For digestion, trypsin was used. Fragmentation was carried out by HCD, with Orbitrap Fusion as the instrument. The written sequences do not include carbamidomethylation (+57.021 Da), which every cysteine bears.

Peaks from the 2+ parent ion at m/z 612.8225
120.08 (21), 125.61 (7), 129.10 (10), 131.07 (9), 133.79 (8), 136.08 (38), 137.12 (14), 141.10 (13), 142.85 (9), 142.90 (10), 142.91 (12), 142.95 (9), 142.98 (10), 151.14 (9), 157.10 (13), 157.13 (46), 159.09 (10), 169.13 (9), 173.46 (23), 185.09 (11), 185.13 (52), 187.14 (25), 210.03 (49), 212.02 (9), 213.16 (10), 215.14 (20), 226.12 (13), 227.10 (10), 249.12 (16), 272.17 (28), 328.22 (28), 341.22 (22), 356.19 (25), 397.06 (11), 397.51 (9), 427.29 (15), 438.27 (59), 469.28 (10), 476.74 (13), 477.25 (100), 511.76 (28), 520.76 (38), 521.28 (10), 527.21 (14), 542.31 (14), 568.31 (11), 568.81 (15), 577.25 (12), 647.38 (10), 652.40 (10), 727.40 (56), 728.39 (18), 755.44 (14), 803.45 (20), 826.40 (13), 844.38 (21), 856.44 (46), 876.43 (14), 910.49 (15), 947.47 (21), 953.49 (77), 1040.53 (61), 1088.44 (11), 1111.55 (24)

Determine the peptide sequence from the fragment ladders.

Neutral precursor mass: 1223.630 Da, from m/z 612.8225 at charge 2+.

y ions read from the C-terminal end; the starting point is water plus a proton (19.018):
y1 151.14: +132.12 = K(+4.03)
y3 427.29: +276.15 = a gap that may be L/I + Y (this step gives no order)
y4 542.31: +115.02 = D
y6 727.40: +185.09 = a gap that may be A + N, or G + Q (this step gives no order)
y7 856.44: +129.04 = E
y8 953.49: +97.05 = P
y9 1040.53: +87.04 = S
y10 1111.55: +71.02 = A
The gap from the last y ion to the whole peptide (MH+) is 113.09, which corresponds to L/I

These singly charged ions give only part of the sequence: LASPE(185.09 Da)D(276.15 Da)K(+4.03). I and L are not distinguished.

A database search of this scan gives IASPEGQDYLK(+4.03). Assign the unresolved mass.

GQ accounts for the 185.09 gap (calc. 185.080).
YL accounts for the 276.15 gap (calc. 276.147).
Total: 1223.634 Da calculated, 1223.630 Da from the precursor.

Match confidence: 99%
Ion assignments: 151.14 -> y_1 | 427.29 -> y_3 | 542.31 -> y_4 | 727.40 -> y_6 | 856.44 -> y_7 | 953.49 -> y_8 | 477.25 -> y_8 2+ | 1040.53 -> y_9 | 520.76 -> y_9 2+ | 1111.55 -> y_10 | 185.13 -> b_2 | 511.76 -> y_9-H2O 2+ | 157.13 -> a_2 | 157.10 -> internal SP-CO | 185.09 -> internal SP | 227.10 -> internal PE | 527.21 -> internal PEGQD | 136.08 -> immonium Y